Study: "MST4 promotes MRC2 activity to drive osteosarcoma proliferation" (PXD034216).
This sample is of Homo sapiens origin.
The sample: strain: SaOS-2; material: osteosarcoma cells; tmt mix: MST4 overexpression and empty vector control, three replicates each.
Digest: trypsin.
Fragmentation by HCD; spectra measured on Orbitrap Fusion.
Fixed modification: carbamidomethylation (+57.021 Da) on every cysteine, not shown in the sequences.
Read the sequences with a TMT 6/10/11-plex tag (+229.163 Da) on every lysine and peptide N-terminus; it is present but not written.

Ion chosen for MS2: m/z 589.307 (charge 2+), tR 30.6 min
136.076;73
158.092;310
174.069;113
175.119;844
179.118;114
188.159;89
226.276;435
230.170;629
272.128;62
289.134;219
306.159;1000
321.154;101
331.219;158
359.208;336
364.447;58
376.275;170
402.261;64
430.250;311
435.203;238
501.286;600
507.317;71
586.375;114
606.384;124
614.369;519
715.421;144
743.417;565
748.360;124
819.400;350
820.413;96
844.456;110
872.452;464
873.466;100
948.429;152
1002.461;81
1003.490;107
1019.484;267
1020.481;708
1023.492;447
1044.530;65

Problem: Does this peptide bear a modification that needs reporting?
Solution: No modifications to list.

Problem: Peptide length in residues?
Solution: The peptide has 8 residues.

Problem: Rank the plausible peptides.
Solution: EAALEEMR (confidence 0.99)

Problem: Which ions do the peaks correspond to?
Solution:
m/z 158.092: y1-17
m/z 175.119: y1
m/z 230.170: tag ion
m/z 289.134: y2-17
m/z 306.159: y2
m/z 331.219: a1
m/z 359.208: b1
m/z 402.261: a2
m/z 430.250: b2
m/z 435.203: y3
m/z 501.286: b3
m/z 586.375: a4
m/z 614.369: b4
m/z 715.421: a5
m/z 743.417: b5
m/z 748.360: y6
m/z 819.400: y7
m/z 844.456: a6
m/z 872.452: b6
m/z 1003.490: b7